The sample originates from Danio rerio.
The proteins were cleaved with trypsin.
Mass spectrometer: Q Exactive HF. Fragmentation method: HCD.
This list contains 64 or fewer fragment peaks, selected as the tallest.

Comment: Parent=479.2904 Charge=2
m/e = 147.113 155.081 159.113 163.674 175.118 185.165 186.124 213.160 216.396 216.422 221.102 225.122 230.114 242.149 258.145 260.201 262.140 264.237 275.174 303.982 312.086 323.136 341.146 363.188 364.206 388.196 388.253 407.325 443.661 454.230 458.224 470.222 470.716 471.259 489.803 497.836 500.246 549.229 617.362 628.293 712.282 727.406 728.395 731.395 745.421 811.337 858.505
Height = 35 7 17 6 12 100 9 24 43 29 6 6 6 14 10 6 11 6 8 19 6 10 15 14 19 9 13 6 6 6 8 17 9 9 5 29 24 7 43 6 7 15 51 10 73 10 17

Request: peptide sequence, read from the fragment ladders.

The precursor ion at m/z 479.2904 carries charge 2+, so its neutral mass is 956.566 Da.

y fragments, read from the C-terminus, starting with one water and one proton (19.018):
y1 147.113: +128.095 = K
y2 275.174: +128.061 = Q
y3 388.253: +113.079 = L/I
y5 617.362: +229.109 = perhaps Q + T (order unknown)
y6 745.421: +128.059 = Q
y7 858.505: +113.084 = L/I
Spacing between the final y ion and MH+: 99.07 = V

Result: VLQ<gap 229.109>LQK, incomplete where a mass is shown. I and L are not distinguished.

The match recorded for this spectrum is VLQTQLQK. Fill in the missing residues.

229.109: TQ, 229.106 by calculation
The peptide's calculated mass is 956.565 Da.

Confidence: 0.99
Annotation: 147.113 -> y1 | 275.174 -> y2 | 388.253 -> y3 | 617.362 -> y5 | 745.421 -> y6 | 858.505 -> y7 | 213.160 -> b2 | 258.145 -> y2-NH3 | 727.406 -> y6-H2O | 728.395 -> y6-NH3 | 364.206 -> y6-H2O++ | 185.165 -> a2 | 230.114 -> int(QT) | 242.149 -> int(LQ) | 471.259 -> int(LQTQ)